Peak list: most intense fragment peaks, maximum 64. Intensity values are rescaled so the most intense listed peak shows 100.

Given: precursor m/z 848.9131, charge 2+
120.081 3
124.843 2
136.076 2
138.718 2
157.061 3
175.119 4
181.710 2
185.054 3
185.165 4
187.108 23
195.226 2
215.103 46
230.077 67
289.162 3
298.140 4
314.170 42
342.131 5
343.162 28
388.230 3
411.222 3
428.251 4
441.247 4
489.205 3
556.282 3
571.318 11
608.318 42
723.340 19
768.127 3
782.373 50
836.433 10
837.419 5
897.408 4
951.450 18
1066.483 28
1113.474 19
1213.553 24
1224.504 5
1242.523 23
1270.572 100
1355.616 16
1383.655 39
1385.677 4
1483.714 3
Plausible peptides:
- DVVLGFDDLDGYVNR (secure, 99%)
Mods: none
Error: +0.7 ppm
Intensity explained: 59%
Backbone bonds with an ion: 12 of 14
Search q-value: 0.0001
Protein: Aldose 1-epimerase (LOC113500021, A0A7E5W734)
Protein positions: 53-67
Species: Trichoplusia ni
Order not fixed by the main ion series: D1-V2, G11-Y12
Peak annotations: 120.081: immonium F; 136.076: immonium Y; 175.119: y1; 187.108: a2; 215.103: b2; 289.162: y2; 314.170: b3; 388.230: y3; 608.318: y5; 723.340: y6; 836.433: y7; 951.450: y8; 1066.483: y9; 1213.553: y10; 1270.572: y11; 1383.655: y12

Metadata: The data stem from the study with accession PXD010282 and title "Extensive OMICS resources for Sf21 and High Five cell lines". Organisms in this study: Spodoptera frugiperda and Trichoplusia ni. Recorded for this sample: strain: High Five; material: cells; extract: tryptic peptides, high pH reversed-phase prefractionated; method: MaxQuant Andromeda peak list, HCD FTMS. The digest was prepared with trypsin. Note that fragments of known charge are reported as if singly charged.